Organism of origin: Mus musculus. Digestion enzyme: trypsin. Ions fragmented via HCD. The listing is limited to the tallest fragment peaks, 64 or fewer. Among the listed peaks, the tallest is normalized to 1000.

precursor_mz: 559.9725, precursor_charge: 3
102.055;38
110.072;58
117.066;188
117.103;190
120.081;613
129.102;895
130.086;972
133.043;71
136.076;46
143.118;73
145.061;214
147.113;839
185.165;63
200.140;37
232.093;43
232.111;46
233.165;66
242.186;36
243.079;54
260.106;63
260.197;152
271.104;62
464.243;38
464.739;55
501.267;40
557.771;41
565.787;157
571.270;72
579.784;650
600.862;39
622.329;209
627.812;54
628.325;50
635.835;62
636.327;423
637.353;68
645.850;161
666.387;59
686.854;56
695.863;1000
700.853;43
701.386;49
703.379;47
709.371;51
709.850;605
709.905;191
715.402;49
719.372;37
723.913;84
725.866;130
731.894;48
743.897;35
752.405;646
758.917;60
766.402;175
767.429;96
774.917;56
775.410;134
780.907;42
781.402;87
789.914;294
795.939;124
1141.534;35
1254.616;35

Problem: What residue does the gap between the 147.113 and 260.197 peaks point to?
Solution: Observed difference: 113.084. Matching residue: leucine or isoleucine (L/I). Residue mass: 113.084.

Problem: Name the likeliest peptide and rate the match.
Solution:
1. SGSGVNNRRTELFLK, 99%

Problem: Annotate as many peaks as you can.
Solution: immonium E = 102.055, a2 = 117.066, immonium F = 120.081, y1-H2O = 129.102, y1-NH3 = 130.086, b2 = 145.061, y1 = 147.113, b3 = 232.093, y2-H2O = 242.186, y2 = 260.197, b4-H2O = 271.104, b9 2+ = 464.739, b11-NH3 2+ = 571.270, b11 2+ = 579.784, b12-NH3 2+ = 627.812, b12 2+ = 636.327, y10-NH3 2+ = 637.353, b13-H2O 2+ = 700.853, y12-NH3 2+ = 715.402, y12 2+ = 723.913, y13-NH3 2+ = 758.917, b14 2+ = 766.402, y13 2+ = 767.429, y14 2+ = 795.939, b11-NH3 = 1141.534, b12-NH3 = 1254.616